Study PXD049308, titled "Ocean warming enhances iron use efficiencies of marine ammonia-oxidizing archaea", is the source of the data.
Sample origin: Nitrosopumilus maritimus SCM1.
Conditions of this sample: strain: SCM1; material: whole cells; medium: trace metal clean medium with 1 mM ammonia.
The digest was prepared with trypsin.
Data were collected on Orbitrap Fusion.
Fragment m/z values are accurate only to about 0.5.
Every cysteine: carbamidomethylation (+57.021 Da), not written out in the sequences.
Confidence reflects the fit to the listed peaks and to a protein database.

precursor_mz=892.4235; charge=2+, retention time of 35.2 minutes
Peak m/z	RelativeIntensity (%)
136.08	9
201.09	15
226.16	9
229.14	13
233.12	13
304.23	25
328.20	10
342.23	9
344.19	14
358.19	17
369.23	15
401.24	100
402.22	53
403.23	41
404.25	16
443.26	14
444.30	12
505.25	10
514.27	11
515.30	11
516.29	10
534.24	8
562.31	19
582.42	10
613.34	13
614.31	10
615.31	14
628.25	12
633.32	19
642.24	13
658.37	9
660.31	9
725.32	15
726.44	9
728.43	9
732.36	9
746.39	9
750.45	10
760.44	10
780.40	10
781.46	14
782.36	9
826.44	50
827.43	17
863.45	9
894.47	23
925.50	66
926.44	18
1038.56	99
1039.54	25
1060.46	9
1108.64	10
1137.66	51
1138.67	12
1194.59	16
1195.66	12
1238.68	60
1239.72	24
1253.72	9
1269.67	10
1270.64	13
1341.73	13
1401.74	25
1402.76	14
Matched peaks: {"304.23": "y3 +PMG", "401.24": "y4 +P", "760.44": "y9", "1341.73": "y16", "229.14": "b2 +ID", "344.19": "b3 +D", "443.26": "b4 +V", "514.27": "y5-18", "628.25": "y7-18", "201.09": "a2"}
Putative peptide: IDDVIAVSGGPGGGGMPPMG
ID confidence: probable
Modified residues: none
Elemental formula: C75H122N20O26S2
Precursor error: +2.5 ppm
Backbone bonds with an ion: 6 of 19
Source protein: Thermosome (Nmar_1577, A9A5Z5)
Species: Nitrosopumilus maritimus